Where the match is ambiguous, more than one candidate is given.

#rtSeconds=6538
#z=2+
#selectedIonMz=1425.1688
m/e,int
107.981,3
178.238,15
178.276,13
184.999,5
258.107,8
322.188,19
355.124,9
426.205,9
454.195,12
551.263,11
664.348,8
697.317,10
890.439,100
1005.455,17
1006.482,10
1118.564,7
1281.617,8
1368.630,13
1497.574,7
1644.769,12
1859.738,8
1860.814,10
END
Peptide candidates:
1) QENVSGVYLSQFESYIDPEINDFR (90%)
PTMs: none; Chemical formula: C127H185N31O44; Mass error: +1.4 ppm; Intensity explained: 75%; Bonds covered: 10 of 23; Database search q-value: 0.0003; Observed mass: 2848.323 Da; Stretches of unproven order: Q1-E2, N3-Q11, F12-E13, P18-E19, N21-D22, F23-R24
Fragment matches: y2+ +FR at 322.188; y4+ +ND at 551.263; y5+ +I at 664.348; y7+ +PE at 890.439; y8+ +D at 1005.455; y9+ +I at 1118.564; y10+ +Y at 1281.617; y11+ +S at 1368.630; y13+ +FE at 1644.769; b2+ +QE at 258.107; b3-NH3+ at 355.124; b4-NH3+ at 454.195; b7-NH3+ at 697.317

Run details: Proteins were proteolysed with trypsin. Fragmentation: HCD.